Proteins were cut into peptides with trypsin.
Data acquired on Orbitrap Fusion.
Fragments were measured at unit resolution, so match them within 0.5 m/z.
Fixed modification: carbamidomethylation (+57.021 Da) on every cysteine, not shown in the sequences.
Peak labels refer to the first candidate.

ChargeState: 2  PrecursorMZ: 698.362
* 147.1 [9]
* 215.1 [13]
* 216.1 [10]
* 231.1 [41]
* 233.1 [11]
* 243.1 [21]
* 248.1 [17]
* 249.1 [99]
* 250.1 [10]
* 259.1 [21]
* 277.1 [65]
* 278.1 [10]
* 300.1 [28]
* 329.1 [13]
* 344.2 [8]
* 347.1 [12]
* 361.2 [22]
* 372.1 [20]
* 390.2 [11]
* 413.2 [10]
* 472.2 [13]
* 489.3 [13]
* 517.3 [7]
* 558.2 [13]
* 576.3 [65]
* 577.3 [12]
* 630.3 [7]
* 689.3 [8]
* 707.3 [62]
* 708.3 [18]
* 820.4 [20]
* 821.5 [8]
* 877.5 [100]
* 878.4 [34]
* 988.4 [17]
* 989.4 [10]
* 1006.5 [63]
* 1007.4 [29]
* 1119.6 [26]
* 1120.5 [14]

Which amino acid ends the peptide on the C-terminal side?
Lysine (K)

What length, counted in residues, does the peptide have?
Residues: 12.

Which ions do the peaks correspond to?
- 147.1: y(1) +K
- 248.1: y(2) +T
- 361.2: y(3) +L
- 489.3: y(4) +Q
- 707.3: y(6) +MS
- 820.4: y(7) +L
- 877.5: y(8) +G
- 1006.5: y(9) +E
- 1119.6: y(10) +L
- 277.1: b(2) +EF
- 390.2: b(3) +L
- 231.1: y(2)-NH3
- 344.2: y(3)-NH3
- 472.2: y(4)-NH3
- 988.4: y(9)-H2O
- 259.1: b(2)-H2O
- 372.1: b(3)-H2O
- 558.2: b(5)-H2O
- 249.1: a(2)
- 576.3: y(5) or b(5)
- 708.3: y(6) isotope
- 821.5: y(7) isotope
- 878.4: y(8) isotope
- 1007.4: y(9) isotope
- 1120.5: y(10) isotope

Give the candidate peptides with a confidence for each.
EFLEGLMSQLTK - firm, 99%

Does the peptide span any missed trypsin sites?
Missed cleavages: none.

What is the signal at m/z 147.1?
m/z 147.1 = y(1); the last residue (K), charge 1+.

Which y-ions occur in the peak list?
y1, y2, y3, y4, y6, y7, y8, y9 and y10.

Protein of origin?
Triosephosphate isomerase (tpiA, Q115Y7), residues 21 to 32.